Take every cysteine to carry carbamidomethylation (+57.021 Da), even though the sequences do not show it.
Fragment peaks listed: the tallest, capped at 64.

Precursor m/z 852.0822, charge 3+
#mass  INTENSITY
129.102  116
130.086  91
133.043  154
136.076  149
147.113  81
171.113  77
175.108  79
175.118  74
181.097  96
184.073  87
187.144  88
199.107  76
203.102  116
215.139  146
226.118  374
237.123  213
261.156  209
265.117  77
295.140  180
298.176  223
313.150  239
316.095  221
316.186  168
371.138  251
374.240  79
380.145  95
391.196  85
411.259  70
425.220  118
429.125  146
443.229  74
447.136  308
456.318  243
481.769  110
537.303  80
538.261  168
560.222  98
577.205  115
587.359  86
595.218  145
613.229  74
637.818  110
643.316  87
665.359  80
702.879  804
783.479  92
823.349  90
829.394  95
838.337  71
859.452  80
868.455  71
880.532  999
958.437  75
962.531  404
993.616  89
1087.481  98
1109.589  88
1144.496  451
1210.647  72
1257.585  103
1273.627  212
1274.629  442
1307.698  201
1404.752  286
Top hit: TTCSYPQPTNPPTFPSIQYINK - high
PTMs: only the fixed ones; Molecular formula: C115H172N28O36S; Calculated mass: 2553.2210 Da; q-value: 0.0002; From protein: Exodeoxyribonuclease iii (A0A0F7SRL4); Position in protein: 22-43; Protein's organism: Phaffia rhodozyma; Neutral mass: 2553.225 Da
What each peak is: 702.879 y12++, 962.531 y8, 1404.752 y12, 313.150 int(PTN), 298.176 int(PSI), 261.156 y2, 1307.698 y11, 295.140 int(PTN-H2O), 538.261 int(PQPTN), 133.043 C(cam) immonium, 136.076 Y immonium, 595.218 b5-H2O, 129.102 y1-H2O, 203.102 b2, 481.769 y8++, 130.086 y1-NH3, 1109.589 y9, 391.196 int(YIN), 147.113 y1, 537.303 y4, 665.359 y5, 374.240 y3, 175.108 a2, 443.229 int(PPTF), 613.229 b5, 1210.647 y10, 838.337 b7

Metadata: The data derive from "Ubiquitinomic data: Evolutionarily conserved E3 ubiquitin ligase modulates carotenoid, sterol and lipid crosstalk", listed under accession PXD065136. Sample origin: Phaffia rhodozyma. enzyme=trypsin. Fragmentation was carried out by HCD, with Q Exactive HF-X as the instrument.